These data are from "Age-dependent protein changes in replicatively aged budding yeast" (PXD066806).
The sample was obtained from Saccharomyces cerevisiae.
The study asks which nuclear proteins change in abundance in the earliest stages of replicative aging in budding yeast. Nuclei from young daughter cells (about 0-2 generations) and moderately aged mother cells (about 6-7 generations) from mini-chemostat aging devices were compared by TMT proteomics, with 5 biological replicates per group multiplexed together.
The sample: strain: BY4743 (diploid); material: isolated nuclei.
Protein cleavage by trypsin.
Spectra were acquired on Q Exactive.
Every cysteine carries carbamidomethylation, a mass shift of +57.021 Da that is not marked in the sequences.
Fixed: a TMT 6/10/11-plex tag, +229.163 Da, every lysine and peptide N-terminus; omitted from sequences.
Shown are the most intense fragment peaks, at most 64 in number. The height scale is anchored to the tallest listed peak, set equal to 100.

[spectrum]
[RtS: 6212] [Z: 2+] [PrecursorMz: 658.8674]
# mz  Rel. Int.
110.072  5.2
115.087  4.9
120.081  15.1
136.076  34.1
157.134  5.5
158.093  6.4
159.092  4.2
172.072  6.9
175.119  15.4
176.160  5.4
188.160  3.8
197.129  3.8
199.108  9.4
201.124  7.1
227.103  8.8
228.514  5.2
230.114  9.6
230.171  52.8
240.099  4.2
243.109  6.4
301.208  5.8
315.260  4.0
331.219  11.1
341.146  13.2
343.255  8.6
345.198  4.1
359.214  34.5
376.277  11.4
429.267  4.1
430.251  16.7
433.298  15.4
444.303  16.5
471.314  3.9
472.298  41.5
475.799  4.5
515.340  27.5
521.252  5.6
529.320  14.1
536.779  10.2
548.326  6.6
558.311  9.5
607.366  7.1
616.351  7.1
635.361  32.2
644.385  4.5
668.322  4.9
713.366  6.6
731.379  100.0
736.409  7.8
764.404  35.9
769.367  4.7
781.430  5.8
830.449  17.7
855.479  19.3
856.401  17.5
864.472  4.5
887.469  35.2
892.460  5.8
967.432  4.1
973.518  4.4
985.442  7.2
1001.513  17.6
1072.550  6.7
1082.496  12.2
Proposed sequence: AEVSDVGNAIL
Confidence in the match: 99%
Modified residues: only the fixed ones
Chemical formula: C54[13C]4H98N13[15N]O20
Monoisotopic mass: 1315.7186 Da
Bonds covered: 9 of 10
From protein: Pyruvate kinase 1 (CDC19, P00549)
Protein positions: 313-323
Organism: Saccharomyces cerevisiae
Observed mass: 1315.720 Da
Order not shown by the fragments: none
Peak labels: {"301.21": "b_1", "430.25": "b_2", "529.32": "b_3", "616.35": "b_4", "731.38": "b_5", "830.45": "b_6", "887.47": "b_7", "1001.51": "b_8", "1072.55": "b_9", "713.37": "b_5-H2O", "973.52": "a_8", "243.11": "internal GNA", "230.17": "whole tag"}